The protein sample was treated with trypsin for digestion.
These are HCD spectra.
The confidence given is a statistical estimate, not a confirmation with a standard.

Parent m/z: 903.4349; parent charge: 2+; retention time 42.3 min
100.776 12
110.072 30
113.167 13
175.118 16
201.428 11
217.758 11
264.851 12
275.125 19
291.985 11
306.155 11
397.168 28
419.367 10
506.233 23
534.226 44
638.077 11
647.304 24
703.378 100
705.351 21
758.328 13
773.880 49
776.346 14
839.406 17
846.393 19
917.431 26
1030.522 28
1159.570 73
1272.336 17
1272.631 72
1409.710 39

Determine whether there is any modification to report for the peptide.
Yes, the peptide is modified: carbamidomethylation on C2.

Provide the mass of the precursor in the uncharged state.
In daltons, 1804.855, from (m/z − 1.00728) × 2.

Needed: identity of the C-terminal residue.
Arginine (R).

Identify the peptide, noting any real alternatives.
VC(cam)HHIELASEQTPER (99%)

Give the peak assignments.
* 110.072 = immonium H
* 175.118 = y1
* 275.125 = int. HH
* 397.168 = b3
* 534.226 = b4
* 647.304 = b5
* 705.351 = y12^2
* 758.328 = b6-18
* 773.880 = y13^2
* 776.346 = b6
* 846.393 = y7
* 917.431 = y8
* 1030.522 = y9
* 1159.570 = y10
* 1272.631 = y11
* 1409.710 = y12

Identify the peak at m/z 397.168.
The signal at m/z 397.168 is annotated b3: the first 3 residues (VCH), charge 1+.

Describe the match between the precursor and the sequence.
Computed m/z 903.4336, giving +1.4 ppm error.

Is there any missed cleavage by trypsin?
Zero missed sites.

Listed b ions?
b3, b4, b5 and b6.